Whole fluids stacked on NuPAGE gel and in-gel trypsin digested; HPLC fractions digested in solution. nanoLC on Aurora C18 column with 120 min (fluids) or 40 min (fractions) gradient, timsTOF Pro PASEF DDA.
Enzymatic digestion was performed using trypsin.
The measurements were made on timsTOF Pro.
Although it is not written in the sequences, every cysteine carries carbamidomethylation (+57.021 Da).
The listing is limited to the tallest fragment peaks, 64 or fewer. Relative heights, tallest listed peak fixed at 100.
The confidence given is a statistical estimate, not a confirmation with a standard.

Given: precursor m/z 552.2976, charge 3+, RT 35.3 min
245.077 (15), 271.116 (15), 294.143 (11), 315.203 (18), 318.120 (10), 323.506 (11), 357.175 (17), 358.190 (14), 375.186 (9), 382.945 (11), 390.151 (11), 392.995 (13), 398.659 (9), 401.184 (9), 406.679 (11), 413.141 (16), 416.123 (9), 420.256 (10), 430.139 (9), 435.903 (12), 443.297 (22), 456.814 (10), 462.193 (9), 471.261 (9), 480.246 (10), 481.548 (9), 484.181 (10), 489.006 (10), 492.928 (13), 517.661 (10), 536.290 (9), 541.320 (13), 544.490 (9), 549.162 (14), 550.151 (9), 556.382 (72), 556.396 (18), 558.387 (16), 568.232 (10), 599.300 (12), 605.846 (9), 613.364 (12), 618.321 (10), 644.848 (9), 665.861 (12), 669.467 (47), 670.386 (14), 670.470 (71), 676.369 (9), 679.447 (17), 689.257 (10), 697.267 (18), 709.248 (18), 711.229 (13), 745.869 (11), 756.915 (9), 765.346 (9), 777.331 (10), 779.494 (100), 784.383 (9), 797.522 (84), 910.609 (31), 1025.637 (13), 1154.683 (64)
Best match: GSGNNAEDIQILKPAK, 99%
Modified residues: none; Error: +1.4 ppm; Bond coverage: 10 of 15; Order not shown by the fragments: G1-N4, P14-K16
Marked peaks: 797.522 -> y7, 556.382 -> y5, 1154.683 -> y10, 669.467 -> y6, 910.609 -> y8, 443.297 -> y4, 315.203 -> y3, 357.175 -> int. DIQ, 413.141 -> b5-NH3, 670.386 -> y12(2+), 1025.637 -> y9, 613.364 -> y11(2+), 484.181 -> b6-NH3